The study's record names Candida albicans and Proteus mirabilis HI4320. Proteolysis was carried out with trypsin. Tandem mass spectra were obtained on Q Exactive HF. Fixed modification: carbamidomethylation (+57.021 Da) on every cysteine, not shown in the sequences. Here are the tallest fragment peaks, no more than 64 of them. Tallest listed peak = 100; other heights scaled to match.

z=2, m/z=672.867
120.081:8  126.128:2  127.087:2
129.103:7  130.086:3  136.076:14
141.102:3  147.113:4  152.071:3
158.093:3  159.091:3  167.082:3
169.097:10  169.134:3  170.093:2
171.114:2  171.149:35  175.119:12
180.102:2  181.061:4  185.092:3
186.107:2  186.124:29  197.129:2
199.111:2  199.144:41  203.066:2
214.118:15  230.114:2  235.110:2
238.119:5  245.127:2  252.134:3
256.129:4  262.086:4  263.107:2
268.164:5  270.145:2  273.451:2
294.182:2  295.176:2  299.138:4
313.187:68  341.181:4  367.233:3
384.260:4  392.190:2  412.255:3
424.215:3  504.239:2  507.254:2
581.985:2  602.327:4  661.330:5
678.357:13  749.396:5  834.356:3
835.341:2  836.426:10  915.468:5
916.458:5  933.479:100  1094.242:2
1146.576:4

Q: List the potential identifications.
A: VVNVPSAPATFSR, probability 99%

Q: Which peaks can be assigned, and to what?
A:
175.119 y1
678.357 y6
749.396 y7
836.426 y8
933.479 y9
199.144 b2
313.187 b3
412.255 b4
158.093 y1-NH3
245.127 y2-NH3
392.190 y3-NH3
661.330 y6-NH3
915.468 y9-H2O
916.458 y9-NH3
295.176 b3-H2O
171.149 a2
384.260 a4
141.102 int(AP-CO)
167.082 int(PS-H2O)
169.097 int(AP)
169.134 int(VP-CO)
185.092 int(PS)
186.124 int(VN-CO)
197.129 int(VP)
214.118 int(VN)
235.110 int(FS)
238.119 int(PSA-H2O)
252.134 int(PAT-H2O)
256.129 int(PSA)
270.145 int(PAT)
341.181 int(APAT)
120.081 imm. F

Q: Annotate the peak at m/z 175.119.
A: Peak at m/z 175.119, assigned y1: the last residue (R), charge 1+.